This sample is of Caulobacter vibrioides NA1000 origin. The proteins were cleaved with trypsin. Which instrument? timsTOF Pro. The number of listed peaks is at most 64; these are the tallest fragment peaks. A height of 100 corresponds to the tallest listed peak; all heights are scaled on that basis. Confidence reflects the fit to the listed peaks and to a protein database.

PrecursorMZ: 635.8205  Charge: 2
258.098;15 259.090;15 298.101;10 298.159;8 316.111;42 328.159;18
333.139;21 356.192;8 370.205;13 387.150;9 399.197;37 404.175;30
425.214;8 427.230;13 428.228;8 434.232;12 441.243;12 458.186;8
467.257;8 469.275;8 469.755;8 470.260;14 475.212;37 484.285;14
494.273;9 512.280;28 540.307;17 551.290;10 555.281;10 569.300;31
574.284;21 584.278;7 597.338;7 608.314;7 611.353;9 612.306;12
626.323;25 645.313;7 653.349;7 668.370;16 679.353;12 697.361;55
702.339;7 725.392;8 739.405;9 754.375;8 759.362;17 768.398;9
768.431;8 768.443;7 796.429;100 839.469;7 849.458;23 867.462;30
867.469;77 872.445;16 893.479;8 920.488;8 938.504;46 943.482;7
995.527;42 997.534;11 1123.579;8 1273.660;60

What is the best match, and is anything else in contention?
AGAAGALGGAVAAGQE
Confidence: 99%

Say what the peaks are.
y3 = 333.139, y4 = 404.175, y5 = 475.212, y6 = 574.284, y7 = 645.313, y8 = 702.339, y9 = 759.362, y10 = 872.445, y11 = 943.482, b5 = 328.159, b6 = 399.197, b7 = 512.280, b8 = 569.300, b9 = 626.323, b10 = 697.361, b11 = 796.429, b12 = 867.469, b13 = 938.504, b14 = 995.527, b15 = 1123.579, y2-NH3 = 259.090, y3-NH3 = 316.111, y4-NH3 = 387.150, y5-NH3 = 458.186, b7-H2O = 494.273, b8-H2O = 551.290, b9-H2O = 608.314, b10-H2O = 679.353, b12-H2O = 849.458, b13-H2O = 920.488, a7 = 484.285, a11 = 768.431, a12 = 839.469